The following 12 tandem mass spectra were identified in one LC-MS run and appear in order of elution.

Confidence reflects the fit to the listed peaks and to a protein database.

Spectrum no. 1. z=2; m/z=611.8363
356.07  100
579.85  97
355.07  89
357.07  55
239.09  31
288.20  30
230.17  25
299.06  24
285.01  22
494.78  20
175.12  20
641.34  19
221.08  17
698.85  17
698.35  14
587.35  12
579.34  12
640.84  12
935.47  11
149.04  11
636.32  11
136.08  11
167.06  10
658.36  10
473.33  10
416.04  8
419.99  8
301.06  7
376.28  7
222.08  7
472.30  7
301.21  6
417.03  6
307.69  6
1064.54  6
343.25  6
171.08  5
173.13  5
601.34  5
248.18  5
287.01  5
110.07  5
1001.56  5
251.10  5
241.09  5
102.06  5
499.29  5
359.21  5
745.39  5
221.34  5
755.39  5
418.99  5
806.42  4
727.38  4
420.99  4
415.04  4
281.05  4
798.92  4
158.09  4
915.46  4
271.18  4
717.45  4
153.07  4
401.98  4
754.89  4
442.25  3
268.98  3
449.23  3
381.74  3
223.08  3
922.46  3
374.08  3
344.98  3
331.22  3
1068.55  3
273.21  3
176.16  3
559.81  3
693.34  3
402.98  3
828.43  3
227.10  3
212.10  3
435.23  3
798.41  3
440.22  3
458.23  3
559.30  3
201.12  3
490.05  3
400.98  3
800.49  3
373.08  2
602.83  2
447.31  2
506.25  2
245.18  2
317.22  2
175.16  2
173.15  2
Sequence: [TMT6plex]-AYGDGLEIR
Match probability: 90%
Chemical formula: C51[13C]4H88N13[15N]O17
Monoisotopic mass: 1221.6556 Da
Matched intensity: 16%
Bonds covered: 6 of 8
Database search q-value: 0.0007
Measured neutral mass: 1221.658 Da
Peak annotations: 288.20 (y2); 230.17 (whole tag); 175.12 (y1); 587.35 (y5); 935.47 (b7); 636.32 (b4); 136.08 (imm. Y); 301.21 (b1); 102.06 (imm. E); 806.42 (b6); 158.09 (y1-NH3); 271.18 (y2-NH3); 922.46 (y8); 273.21 (a1); 693.34 (b5); 602.83 (parent-H2O++)

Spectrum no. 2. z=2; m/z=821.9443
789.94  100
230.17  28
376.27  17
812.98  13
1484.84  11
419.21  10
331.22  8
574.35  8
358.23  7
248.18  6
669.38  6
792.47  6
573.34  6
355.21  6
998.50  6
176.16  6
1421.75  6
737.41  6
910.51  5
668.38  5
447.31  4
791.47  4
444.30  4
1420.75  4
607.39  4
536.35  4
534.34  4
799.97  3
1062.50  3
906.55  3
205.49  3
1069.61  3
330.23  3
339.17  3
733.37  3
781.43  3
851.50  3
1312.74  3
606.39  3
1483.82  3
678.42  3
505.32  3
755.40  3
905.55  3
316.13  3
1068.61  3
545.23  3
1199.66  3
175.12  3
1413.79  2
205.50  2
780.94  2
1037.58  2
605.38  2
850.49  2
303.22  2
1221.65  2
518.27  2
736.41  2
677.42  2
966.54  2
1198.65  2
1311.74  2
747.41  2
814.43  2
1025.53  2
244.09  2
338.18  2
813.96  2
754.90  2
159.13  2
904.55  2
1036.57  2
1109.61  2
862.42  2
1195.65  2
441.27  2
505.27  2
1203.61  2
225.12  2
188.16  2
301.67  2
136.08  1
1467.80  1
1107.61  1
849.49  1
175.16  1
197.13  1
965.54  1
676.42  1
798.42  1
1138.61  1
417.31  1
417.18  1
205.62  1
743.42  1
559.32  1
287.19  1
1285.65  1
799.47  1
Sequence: [TMT6plex]-QM[Oxidation]LDELYEK[TMT6plex]
Match probability: 90%
Chemical formula: C67[13C]8H121N13[15N]2O23S
Monoisotopic mass: 1641.8690 Da
Matched intensity: 43%
Bonds covered: 8 of 8
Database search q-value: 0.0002
Measured neutral mass: 1641.874 Da
Peak annotations: 789.94 (parent-CH4SO++); 230.17 (whole tag); 376.27 (y1); 358.23 (b1); 669.38 (b4-CH4SO); 910.51 (y5); 668.38 (y3); 330.23 (a1); 733.37 (b4); 505.32 (y2); 1221.65 (y8-CH4SO); 1025.53 (y6); 862.42 (b5); 441.27 (b2-CH4SO); 505.27 (b2); 1203.61 (b8-CH4SO); 136.08 (imm. Y); 798.42 (b5-CH4SO); 1138.61 (y7); 1285.65 (y8)

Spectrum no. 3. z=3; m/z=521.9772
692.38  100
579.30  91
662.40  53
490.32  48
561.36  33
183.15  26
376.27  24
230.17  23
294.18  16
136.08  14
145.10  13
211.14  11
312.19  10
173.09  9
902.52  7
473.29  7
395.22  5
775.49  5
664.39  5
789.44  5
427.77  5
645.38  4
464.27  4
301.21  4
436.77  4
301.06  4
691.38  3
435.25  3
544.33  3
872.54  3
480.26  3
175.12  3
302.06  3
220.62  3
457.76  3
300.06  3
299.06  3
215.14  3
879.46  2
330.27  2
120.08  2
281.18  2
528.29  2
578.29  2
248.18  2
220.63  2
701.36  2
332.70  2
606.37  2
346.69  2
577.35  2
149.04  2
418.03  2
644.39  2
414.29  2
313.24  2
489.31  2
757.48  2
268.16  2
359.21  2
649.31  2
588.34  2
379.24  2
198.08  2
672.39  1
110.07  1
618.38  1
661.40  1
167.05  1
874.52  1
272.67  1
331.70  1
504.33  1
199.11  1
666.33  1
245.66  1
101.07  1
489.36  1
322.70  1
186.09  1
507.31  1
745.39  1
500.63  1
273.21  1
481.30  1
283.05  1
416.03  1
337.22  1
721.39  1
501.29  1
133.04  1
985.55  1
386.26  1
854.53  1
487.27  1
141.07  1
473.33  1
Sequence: [TMT6plex]-AYDIPITANK[TMT6plex]
Match probability: 99%
Chemical formula: C66[13C]8H120N14[15N]2O20
Monoisotopic mass: 1562.9074 Da
Matched intensity: 84%
Bonds covered: 9 of 9
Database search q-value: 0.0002
Measured neutral mass: 1562.910 Da
Peak annotations: 692.38 (b4); 579.30 (b3); 662.40 (y4); 490.32 (y2); 561.36 (y3); 183.15 (internal-IP-CO); 376.27 (y1); 230.17 (whole tag); 294.18 (internal-PIT-H2O); 136.08 (imm. Y); 145.10 (internal-TA-CO); 211.14 (internal-IP); 312.19 (internal-PIT); 173.09 (internal-TA); 902.52 (b6); 473.29 (y2-NH3); 775.49 (y5); 664.39 (a4); 789.44 (b5); 427.77 (y6-H2O++); 645.38 (y4-NH3); 464.27 (b2); 301.21 (b1); 436.77 (y6++); 544.33 (y3-NH3); 872.54 (y6); 215.14 (internal-IT); 281.18 (y3++); 644.39 (y4-H2O); 757.48 (y5-H2O); 379.24 (y5-H2O++); 874.52 (a6); 272.67 (y3-NH3++); 331.70 (y4++); 245.66 (y2++); 322.70 (y4-H2O++); 186.09 (internal-AN); 273.21 (a1); 985.55 (b7-H2O); 854.53 (y6-H2O)

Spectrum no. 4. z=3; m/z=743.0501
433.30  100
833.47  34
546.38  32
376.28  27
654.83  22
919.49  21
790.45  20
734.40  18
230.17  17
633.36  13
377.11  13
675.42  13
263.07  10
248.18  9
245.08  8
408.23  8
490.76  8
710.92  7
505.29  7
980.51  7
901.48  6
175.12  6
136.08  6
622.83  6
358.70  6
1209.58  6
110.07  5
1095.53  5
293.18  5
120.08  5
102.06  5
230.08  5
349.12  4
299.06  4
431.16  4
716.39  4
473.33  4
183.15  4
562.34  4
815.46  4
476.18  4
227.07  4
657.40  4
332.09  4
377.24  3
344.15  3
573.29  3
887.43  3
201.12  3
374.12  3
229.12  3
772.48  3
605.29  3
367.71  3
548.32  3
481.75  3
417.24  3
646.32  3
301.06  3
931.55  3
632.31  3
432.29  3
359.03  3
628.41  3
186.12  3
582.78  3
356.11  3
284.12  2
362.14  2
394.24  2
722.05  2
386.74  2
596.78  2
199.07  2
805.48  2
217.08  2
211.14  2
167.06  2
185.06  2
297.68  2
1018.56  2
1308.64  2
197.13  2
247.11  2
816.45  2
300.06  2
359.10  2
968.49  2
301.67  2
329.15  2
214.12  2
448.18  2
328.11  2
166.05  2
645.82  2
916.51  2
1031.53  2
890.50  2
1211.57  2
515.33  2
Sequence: [TMT6plex]-FQQTVM[Oxidation]DNVEDELGK[TMT6plex]
Match probability: 99%
Chemical formula: C90[13C]8H157N21[15N]2O33S
Monoisotopic mass: 2226.1244 Da
Matched intensity: 67%
Bonds covered: 14 of 14
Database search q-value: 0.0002
Measured neutral mass: 2226.128 Da
Peak annotations: 433.30 (y2); 833.47 (b5); 546.38 (y3); 376.28 (y1); 919.49 (y6); 790.45 (y5); 734.40 (b4); 230.17 (whole tag); 633.36 (b3); 377.11 (internal-M[Oxidation]DN); 675.42 (y4); 263.07 (internal-M[Oxidation]D); 245.08 (internal-ED); 505.29 (b2); 980.51 (b6); 901.48 (y6-H2O); 1209.58 (b8); 1095.53 (b7); 120.08 (imm. F); 102.06 (imm. E); 230.08 (internal-DN); 716.39 (b4-H2O); 815.46 (b5-H2O); 476.18 (internal-VM[Oxidation]DN); 227.07 (internal-ED-H2O); 377.24 (b1); 344.15 (internal-VED); 201.12 (internal-TV); 374.12 (internal-EDE); 229.12 (internal-VE); 186.12 (internal-NV-CO); 356.11 (internal-EDE-H2O); 362.14 (internal-VM[Oxidation]D); 805.48 (a5); 217.08 (internal-ED-CO); 1018.56 (y7); 1308.64 (b9); 247.11 (internal-VM[Oxidation]); 329.15 (internal-DNV); 214.12 (internal-NV); 916.51 (b6-CH4SO); 1031.53 (b7-CH4SO)

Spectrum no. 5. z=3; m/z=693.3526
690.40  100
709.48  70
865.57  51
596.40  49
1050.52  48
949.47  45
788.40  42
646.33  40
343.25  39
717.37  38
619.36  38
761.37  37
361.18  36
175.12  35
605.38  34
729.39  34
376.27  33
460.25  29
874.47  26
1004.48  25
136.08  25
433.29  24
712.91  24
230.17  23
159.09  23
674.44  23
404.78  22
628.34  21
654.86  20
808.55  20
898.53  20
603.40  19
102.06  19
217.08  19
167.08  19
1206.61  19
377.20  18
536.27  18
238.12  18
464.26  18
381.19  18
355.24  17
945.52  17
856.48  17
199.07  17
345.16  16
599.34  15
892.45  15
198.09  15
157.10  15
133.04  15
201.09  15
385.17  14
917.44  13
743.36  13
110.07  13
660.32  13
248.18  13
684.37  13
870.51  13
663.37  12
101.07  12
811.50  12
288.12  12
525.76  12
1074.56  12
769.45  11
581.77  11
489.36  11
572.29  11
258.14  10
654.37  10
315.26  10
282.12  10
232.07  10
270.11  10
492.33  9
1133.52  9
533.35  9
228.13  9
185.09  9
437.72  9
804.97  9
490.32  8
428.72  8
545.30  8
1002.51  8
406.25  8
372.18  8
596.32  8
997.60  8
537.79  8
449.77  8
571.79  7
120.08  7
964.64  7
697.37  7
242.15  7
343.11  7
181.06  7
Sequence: [TMT6plex]-LFEAPSAESEAAWVGER
Match probability: 99%
Chemical formula: C90[13C]4H141N22[15N]O30
Monoisotopic mass: 2077.0319 Da
Matched intensity: 33%
Bonds covered: 13 of 16
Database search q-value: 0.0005
Measured neutral mass: 2077.036 Da
Peak annotations: 690.40 (b4); 788.40 (y7); 646.33 (y5); 343.25 (b1); 717.37 (y6); 619.36 (b3); 361.18 (y3); 175.12 (y1); 460.25 (y4); 1004.48 (y9); 230.17 (whole tag); 159.09 (imm. W); 102.06 (imm. E); 945.52 (b7); 856.48 (b6-H2O); 385.17 (internal-EAPS); 917.44 (y8); 288.12 (internal-SAE); 1074.56 (b8); 769.45 (b5-H2O); 315.26 (a1); 270.11 (internal-SAE-H2O); 1133.52 (y10); 490.32 (b2); 120.08 (imm. F)
Probably mixed in: [TMT6plex]-M[Oxidation]PADTLQC[Carbamidomethyl]ALVQAEVSHANIK[TMT6plex] [z=4] - 376.27 (y1); 489.36 (y2); 545.30 (b3); 603.40 (y3); 660.32 (b4); 674.44 (y4); 761.37 (b5); 811.50 (y5); 898.53 (y6); 997.60 (y7); 1002.51 (b7)

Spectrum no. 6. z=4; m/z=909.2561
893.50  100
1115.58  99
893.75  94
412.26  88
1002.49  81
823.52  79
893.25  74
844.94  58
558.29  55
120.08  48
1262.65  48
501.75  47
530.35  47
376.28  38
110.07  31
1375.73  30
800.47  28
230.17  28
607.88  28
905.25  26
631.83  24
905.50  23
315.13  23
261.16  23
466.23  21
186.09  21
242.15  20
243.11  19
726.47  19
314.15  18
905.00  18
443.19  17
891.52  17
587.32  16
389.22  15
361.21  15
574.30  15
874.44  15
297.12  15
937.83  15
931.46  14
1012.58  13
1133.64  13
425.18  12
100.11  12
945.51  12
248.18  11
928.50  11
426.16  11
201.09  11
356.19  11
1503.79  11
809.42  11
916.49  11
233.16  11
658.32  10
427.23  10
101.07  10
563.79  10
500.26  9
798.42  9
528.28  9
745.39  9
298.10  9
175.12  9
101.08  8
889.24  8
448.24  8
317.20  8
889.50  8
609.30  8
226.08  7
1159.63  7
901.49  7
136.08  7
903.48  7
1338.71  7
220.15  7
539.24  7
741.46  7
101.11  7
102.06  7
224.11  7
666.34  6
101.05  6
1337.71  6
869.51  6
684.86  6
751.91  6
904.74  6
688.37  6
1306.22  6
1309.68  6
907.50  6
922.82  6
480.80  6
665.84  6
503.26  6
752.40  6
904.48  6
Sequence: [TMT6plex]-GVVLSDGK[TMT6plex]PVANADLEIEFM[Oxidation]NHPPVPGK[TMT6plex]
Match probability: 90%
Chemical formula: C155[13C]12H268N37[15N]3O47S
Monoisotopic mass: 3632.9845 Da
Matched intensity: 44%
Bonds covered: 11 of 27
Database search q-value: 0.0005
Measured neutral mass: 3632.995 Da
Peak annotations: 893.50 (parent-CH4SO++++ isotope); 893.75 (parent-CH4SO++++ 2nd isotope); 412.26 (y6++); 823.52 (y6); 893.25 (parent-CH4SO++++); 120.08 (imm. F); 530.35 (y3); 376.28 (y1); 110.07 (imm. H); 800.47 (b6); 230.17 (whole tag); 607.88 (b8++); 905.25 (parent-NH3++++ isotope); 905.50 (parent-NH3++++ 2nd isotope); 726.47 (y5); 905.00 (parent-NH3++++); 891.52 (b14++); 937.83 (b22+++); 1012.58 (b16++); 1133.64 (b18++); 945.51 (y22+++); 356.19 (internal-VANA); 741.46 (b11++); 102.06 (imm. E); 1337.71 (b21++); 684.86 (y10++); 904.74 (parent-H2O++++); 480.80 (y7++)

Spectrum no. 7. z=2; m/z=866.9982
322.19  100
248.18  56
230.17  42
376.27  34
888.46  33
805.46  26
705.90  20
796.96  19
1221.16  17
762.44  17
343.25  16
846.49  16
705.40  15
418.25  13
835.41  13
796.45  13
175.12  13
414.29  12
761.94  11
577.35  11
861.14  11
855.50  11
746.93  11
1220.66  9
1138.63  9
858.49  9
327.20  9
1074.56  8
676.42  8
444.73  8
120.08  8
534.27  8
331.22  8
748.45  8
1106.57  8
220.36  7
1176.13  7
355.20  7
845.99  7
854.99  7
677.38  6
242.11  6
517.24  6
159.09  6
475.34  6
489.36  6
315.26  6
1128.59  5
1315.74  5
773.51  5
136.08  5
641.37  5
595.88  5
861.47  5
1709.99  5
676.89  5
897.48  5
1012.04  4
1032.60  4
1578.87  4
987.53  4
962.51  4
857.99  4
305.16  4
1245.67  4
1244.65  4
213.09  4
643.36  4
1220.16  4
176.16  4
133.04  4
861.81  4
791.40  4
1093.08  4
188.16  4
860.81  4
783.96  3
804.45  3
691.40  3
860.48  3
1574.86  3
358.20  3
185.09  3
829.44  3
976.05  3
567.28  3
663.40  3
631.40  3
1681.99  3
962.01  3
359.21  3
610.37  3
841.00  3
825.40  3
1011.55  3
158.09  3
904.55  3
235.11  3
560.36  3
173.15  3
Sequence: [TMT6plex]-TSPQWMGNLLK[TMT6plex]
Match probability: 90%
Chemical formula: C73[13C]8H131N17[15N]2O20S
Monoisotopic mass: 1731.9748 Da
Matched intensity: 16%
Bonds covered: 7 of 10
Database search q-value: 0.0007
Measured neutral mass: 1731.982 Da
Peak annotations: 230.17 (whole tag); 376.27 (y1); 418.25 (b2); 858.49 (parent-NH3++); 331.22 (b1); 159.09 (imm. W); 489.36 (y2); 1315.74 (y9); 773.51 (y5); 857.99 (parent-H2O++); 643.36 (b4); 829.44 (b5); 904.55 (y6)
Probably mixed in: [TMT6plex]-EAERPVVLTGAGISVPSGIPDFR [z=3] - 175.12 (y1); 322.19 (y2); 534.27 (y4); 791.40 (y7); 888.46 (y8); 987.53 (y9); 1074.56 (y10)

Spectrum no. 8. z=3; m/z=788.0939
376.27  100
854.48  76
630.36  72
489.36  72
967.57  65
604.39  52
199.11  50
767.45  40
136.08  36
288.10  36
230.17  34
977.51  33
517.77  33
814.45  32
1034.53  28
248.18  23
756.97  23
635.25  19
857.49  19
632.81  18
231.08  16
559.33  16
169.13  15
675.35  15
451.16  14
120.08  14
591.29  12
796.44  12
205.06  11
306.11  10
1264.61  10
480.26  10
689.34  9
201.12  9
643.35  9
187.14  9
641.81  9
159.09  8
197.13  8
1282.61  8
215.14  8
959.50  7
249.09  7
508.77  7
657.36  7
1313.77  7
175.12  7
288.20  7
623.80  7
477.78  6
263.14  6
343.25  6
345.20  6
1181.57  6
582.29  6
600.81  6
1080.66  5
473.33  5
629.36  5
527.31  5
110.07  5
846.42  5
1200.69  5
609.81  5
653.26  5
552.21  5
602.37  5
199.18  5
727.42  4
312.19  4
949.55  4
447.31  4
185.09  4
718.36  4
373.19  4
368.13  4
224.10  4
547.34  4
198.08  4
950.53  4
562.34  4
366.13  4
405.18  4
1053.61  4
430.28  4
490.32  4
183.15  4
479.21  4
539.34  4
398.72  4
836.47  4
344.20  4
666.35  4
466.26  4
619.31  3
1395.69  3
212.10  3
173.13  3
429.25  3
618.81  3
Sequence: [TMT6plex]-LSEAPSYGM[Oxidation]TILSYDIK[TMT6plex]
Match probability: 99%
Chemical formula: C101[13C]8H174N20[15N]2O33S
Monoisotopic mass: 2361.2543 Da
Matched intensity: 64%
Bonds covered: 16 of 16
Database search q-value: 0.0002
Measured neutral mass: 2361.260 Da
Peak annotations: 376.27 (y1); 854.48 (y5); 630.36 (b4); 489.36 (y2); 967.57 (y6); 604.39 (y3); 767.45 (y4); 136.08 (imm. Y); 288.10 (internal-GM[Oxidation]T-H2O); 230.17 (whole tag); 977.51 (b7); 814.45 (b6); 1034.53 (b8); 231.08 (internal-M[Oxidation]T-H2O); 559.33 (b3); 796.44 (b6-H2O); 205.06 (internal-GM[Oxidation]); 306.11 (internal-GM[Oxidation]T); 1264.61 (b10-H2O); 201.12 (internal-LS); 187.14 (internal-TI-CO); 197.13 (internal-TI-H2O); 1282.61 (b10); 215.14 (internal-TI); 959.50 (b7-H2O); 249.09 (internal-M[Oxidation]T); 343.25 (b1); 1181.57 (b9); 1080.66 (y7); 653.26 (internal-PSYGM[Oxidation]T); 552.21 (internal-PSYGM[Oxidation]); 602.37 (a4); 727.42 (b5); 949.55 (y6-H2O); 185.09 (internal-PS); 368.13 (internal-YGM[Oxidation]); 950.53 (y6-NH3); 366.13 (internal-SYD); 405.18 (internal-PSYG); 430.28 (b2); 479.21 (internal-LSYD); 836.47 (y5-H2O); 1395.69 (b11); 173.13 (internal-LS-CO)

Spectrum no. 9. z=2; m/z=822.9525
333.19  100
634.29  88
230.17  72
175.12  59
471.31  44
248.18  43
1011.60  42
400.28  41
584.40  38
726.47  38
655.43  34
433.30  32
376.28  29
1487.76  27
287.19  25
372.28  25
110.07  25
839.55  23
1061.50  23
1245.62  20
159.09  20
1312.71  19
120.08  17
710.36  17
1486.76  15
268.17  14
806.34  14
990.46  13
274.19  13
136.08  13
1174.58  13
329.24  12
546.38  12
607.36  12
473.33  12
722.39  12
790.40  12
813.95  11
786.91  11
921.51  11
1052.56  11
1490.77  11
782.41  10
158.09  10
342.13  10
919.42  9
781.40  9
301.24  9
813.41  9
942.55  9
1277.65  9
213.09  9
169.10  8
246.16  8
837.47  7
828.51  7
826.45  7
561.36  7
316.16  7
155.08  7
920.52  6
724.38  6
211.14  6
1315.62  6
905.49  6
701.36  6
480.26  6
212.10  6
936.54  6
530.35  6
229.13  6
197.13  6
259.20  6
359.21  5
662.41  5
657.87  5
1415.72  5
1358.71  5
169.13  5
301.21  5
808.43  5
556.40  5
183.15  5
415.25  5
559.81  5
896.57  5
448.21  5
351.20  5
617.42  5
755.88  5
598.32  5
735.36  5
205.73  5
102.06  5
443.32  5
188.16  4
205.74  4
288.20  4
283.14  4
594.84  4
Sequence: [TMT6plex]-GIALAAIGDWDSAR
Match probability: 99%
Chemical formula: C70[13C]4H118N19[15N]O22
Monoisotopic mass: 1643.8834 Da
Matched intensity: 56%
Bonds covered: 13 of 13
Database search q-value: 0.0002
Measured neutral mass: 1643.890 Da
Peak annotations: 333.19 (y3); 634.29 (y5); 230.17 (whole tag); 175.12 (y1); 471.31 (b3); 1011.60 (b9); 400.28 (b2); 584.40 (b4); 726.47 (b6); 655.43 (b5); 287.19 (b1); 372.28 (a2); 839.55 (b7); 1061.50 (y10); 1245.62 (y12); 159.09 (imm. W); 1312.71 (b11); 806.34 (y7); 990.46 (y9); 1174.58 (y11); 813.95 (parent-H2O++); 158.09 (y1-NH3); 919.42 (y8); 246.16 (y2); 316.16 (y3-NH3); 229.13 (y2-NH3); 259.20 (a1); 1358.71 (y13); 556.40 (a4); 896.57 (b8); 448.21 (y4); 443.32 (a3)

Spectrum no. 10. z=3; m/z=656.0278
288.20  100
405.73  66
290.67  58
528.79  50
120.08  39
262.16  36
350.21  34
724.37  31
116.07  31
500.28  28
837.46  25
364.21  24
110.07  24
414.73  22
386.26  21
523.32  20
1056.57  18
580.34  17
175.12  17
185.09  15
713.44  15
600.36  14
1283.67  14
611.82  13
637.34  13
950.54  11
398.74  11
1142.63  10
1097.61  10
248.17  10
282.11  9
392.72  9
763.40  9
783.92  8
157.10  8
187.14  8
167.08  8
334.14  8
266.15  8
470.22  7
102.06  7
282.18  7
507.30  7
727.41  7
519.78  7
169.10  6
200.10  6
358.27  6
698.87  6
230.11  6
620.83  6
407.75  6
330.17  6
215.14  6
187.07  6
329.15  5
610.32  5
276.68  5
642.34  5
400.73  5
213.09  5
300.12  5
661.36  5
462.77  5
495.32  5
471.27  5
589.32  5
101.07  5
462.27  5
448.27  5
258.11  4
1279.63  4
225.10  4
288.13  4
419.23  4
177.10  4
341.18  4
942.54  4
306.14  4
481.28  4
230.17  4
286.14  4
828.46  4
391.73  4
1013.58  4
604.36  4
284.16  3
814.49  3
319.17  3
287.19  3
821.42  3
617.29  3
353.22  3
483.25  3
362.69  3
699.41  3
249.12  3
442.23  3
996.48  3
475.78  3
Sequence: [TMT6plex]-IDAALTQAEPAIAQEVP
Match probability: 90%
Chemical formula: C84[13C]4H145N20[15N]O29
Monoisotopic mass: 1965.0622 Da
Matched intensity: 9%
Bonds covered: 8 of 16
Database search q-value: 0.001
Measured neutral mass: 1965.062 Da
Peak annotations: 116.07 (y1); 713.44 (b5); 600.36 (b4); 1142.63 (b9); 102.06 (imm. E); 215.14 (y2); 101.07 (imm. Q); 942.54 (b7); 230.17 (whole tag); 1013.58 (b8); 814.49 (b6)
Probably mixed in: [TMT6plex]-GVHGFTLDPSVGEFLLSHPDIR [z=4] - 175.12 (y1); 288.20 (y2); 386.26 (b2); 500.28 (y4); 523.32 (b3); 580.34 (b4); 637.34 (y5); 724.37 (y6); 727.41 (b5); 828.46 (b6); 837.46 (y7); 950.54 (y8); 1056.57 (b8); 1097.61 (y9); 1283.67 (y11)

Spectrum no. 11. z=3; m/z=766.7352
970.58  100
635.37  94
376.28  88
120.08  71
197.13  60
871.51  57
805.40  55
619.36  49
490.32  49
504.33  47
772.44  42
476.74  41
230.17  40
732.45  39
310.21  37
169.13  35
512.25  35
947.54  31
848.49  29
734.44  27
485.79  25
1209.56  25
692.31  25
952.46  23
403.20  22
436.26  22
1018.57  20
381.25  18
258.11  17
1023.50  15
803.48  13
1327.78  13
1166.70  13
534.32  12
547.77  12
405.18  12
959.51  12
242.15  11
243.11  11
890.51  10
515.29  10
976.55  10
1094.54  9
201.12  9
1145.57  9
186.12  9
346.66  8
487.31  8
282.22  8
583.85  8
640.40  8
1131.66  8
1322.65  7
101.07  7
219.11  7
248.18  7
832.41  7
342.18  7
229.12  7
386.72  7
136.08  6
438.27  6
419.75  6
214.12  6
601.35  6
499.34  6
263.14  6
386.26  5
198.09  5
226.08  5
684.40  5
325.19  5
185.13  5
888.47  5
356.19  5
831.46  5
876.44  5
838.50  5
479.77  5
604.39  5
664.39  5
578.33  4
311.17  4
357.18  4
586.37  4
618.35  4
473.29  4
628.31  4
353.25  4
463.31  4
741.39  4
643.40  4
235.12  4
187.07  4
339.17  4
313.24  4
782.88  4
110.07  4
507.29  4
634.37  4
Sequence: [TMT6plex]-DM[Oxidation]AELFAADLQNVMQK[TMT6plex]
Match probability: 99%
Chemical formula: C94[13C]8H166N22[15N]2O31S2
Monoisotopic mass: 2297.1801 Da
Matched intensity: 39%
Bonds covered: 12 of 15
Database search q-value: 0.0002
Measured neutral mass: 2297.184 Da
Peak annotations: 635.37 (y3); 376.28 (y1); 120.08 (imm. F); 805.40 (b5); 504.33 (y2); 230.17 (whole tag); 848.49 (y5); 734.44 (y4); 1209.56 (b9); 692.31 (b4); 952.46 (b6); 258.11 (internal-AAD); 1023.50 (b7); 405.18 (internal-FAAD); 959.51 (y6-NH3); 976.55 (y6); 1094.54 (b8); 1145.57 (b9-CH4SO); 487.31 (y2-NH3); 1322.65 (b10); 101.07 (imm. Q); 342.18 (internal-QNV); 888.47 (b6-CH4SO); 356.19 (internal-LQN); 831.46 (y5-NH3); 357.18 (internal-DLQ); 618.35 (y3-NH3); 628.31 (b4-CH4SO)
Probably mixed in: [TMT6plex]-GVLSGEVVPVIAGSALENK[TMT6plex] [z=3] - 386.26 (b2); 490.32 (y2); 499.34 (b3); 586.37 (b4); 619.36 (y3); 643.40 (b5); 732.45 (y4); 772.44 (b6); 803.48 (y5); 871.51 (b7); 890.51 (y6); 947.54 (y7); 970.58 (b8); 1018.57 (y8); 1131.66 (y9); 1166.70 (b10); 1327.78 (y11)

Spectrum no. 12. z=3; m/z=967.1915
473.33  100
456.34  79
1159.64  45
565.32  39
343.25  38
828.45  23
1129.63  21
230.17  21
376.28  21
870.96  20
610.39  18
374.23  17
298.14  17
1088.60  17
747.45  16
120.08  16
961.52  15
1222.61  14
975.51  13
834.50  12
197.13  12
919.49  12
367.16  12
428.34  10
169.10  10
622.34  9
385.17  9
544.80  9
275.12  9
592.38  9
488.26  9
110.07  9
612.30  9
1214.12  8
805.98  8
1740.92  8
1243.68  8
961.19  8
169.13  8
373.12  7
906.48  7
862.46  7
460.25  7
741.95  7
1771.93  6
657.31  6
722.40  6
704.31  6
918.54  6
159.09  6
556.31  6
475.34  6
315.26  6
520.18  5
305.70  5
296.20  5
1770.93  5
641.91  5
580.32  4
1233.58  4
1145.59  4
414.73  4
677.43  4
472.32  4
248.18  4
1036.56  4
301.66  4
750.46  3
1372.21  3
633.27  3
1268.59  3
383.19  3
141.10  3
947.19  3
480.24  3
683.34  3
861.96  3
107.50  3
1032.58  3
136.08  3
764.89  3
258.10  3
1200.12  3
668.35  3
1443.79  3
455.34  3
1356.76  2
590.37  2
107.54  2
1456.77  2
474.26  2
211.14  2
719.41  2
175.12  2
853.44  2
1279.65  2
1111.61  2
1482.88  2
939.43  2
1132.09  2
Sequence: [TMT6plex]-LIPC[Carbamidomethyl]DFLAPAESLNPLGDHHPK[TMT6plex]
Match probability: 99%
Chemical formula: C126[13C]8H209N31[15N]2O36S
Monoisotopic mass: 2898.5468 Da
Matched intensity: 80%
Bonds covered: 17 of 21
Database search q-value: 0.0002
Measured neutral mass: 2898.553 Da
Peak annotations: 473.33 (y2); 456.34 (b2); 1159.64 (b8); 565.32 (y8++); 343.25 (b1); 828.45 (b5); 1129.63 (y8); 230.17 (whole tag); 376.28 (y1); 870.96 (y14++); 610.39 (y3); 374.23 (y4++); 298.14 (internal-PAE); 1088.60 (b7); 747.45 (y4); 120.08 (imm. F); 961.52 (parent-NH3+++); 1222.61 (y20++); 975.51 (b6); 919.49 (y6); 428.34 (a2); 169.10 (internal-AP); 622.34 (y9++); 385.17 (internal-PAES); 275.12 (internal-HH); 592.38 (y3-H2O); 110.07 (imm. H); 612.30 (internal-PAESLN); 1214.12 (b20++); 1740.92 (y14); 1243.68 (y9); 961.19 (parent-H2O+++); 373.12 (internal-PC[Carbamidomethyl]D); 906.48 (y15++); 862.46 (y5); 460.25 (y6++); 1771.93 (b14 isotope); 657.31 (internal-PLGDHH); 722.40 (y11++); 704.31 (internal-PC[Carbamidomethyl]DFLA); 556.31 (y8-H2O++); 315.26 (a1); 520.18 (internal-PC[Carbamidomethyl]DF); 305.70 (y3++); 1770.93 (b14); 1145.59 (b19++); 1036.56 (y17++); 633.27 (internal-PC[Carbamidomethyl]DFL); 383.19 (internal-PLGD); 141.10 (internal-AP-CO); 861.96 (y14-H2O++); 1032.58 (y7); 1443.79 (y11); 1356.76 (y10); 1456.77 (b11); 211.14 (internal-IP); 1111.61 (y8-H2O)

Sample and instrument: The sample derives from Oceanidesulfovibrio marinus. Experimental condition: run type: fraction series; strain: CS1; material: cells. Enzymatic digestion was performed using trypsin. Peptides were fragmented with HCD and the spectra were recorded on Q Exactive Plus.